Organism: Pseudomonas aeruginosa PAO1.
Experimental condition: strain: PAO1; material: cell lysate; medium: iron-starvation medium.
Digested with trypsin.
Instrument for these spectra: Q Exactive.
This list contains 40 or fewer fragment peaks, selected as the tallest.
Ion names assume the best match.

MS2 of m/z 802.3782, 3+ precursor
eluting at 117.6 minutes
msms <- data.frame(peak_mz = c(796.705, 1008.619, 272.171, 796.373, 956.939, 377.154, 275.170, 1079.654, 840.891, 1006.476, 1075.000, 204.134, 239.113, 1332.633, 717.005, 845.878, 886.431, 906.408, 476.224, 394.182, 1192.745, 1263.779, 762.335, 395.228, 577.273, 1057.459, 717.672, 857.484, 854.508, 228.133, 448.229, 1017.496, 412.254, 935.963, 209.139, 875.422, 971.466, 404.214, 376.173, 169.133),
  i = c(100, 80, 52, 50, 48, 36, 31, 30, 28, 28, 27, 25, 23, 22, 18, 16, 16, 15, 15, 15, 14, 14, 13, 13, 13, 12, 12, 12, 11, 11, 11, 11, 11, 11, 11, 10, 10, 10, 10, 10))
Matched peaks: 204.13 y2 +GK; 275.17 y3 +A; 404.21 y4 +E; 1057.46 y9; 840.89 y15^2+; 906.41 y16^2+ +M; 956.94 y17^2+ +T; 1006.48 y18^2+ +V; 1075.00 y19^2+ +H; 717.01 y19^3+; 394.18 b3 +QQH; 239.11 b2-H2O; 376.17 b3-H2O; 377.15 b3-NH3; 476.22 b4-NH3; 577.27 b5-NH3; 875.42 b8-H2O; 845.88 b15-NH3^2+; 796.37 prec-H2O^3+; 796.71 prec-NH3^3+
Best candidate: QQHVTMPARDALDDEFFEAGK
Conf.: high
Modified residues: none; Molecular formula: C104H157N29O35S; Precursor mass error: +0.4 ppm; From protein: Glutamine synthetase (glnA, Q9HU65)